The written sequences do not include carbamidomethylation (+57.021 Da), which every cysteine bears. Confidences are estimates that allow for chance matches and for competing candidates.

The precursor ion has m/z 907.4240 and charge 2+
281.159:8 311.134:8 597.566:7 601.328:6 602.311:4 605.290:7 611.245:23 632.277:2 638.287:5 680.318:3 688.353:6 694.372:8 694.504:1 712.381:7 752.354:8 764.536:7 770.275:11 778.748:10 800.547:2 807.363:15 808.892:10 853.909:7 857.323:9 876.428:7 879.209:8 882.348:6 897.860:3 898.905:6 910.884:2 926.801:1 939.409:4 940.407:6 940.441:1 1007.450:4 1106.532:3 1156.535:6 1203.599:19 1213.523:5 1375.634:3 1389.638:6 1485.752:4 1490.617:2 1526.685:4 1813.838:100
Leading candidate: YFQGDPVMTSSPTEVR, probability 99%
Elemental formula: C79H120N20O27S; Precursor mass error: -1.0 ppm; Matched intensity: 57%; Cleavages seen: 8 of 15; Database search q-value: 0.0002; Protein: Predicted gene 45194 (Gm45194, A0A140LJG2); Order taken from the database: Y1-F2, G4-D5, T9-S10, P12-R16
Annotation: 601.328 (y5), 688.353 (y6), 876.428 (y8), 1106.532 (y10), 1203.599 (y11), 602.311 (y11++), 1375.634 (y13), 752.354 (y14++), 311.134 (b2), 611.245 (b5), 807.363 (b7), 1213.523 (b11), 898.905 (p-NH3++), 1813.838 (p)

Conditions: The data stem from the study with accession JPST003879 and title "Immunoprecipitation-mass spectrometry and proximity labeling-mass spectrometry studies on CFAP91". Sample origin: Mus musculus. Cleaved with trypsin.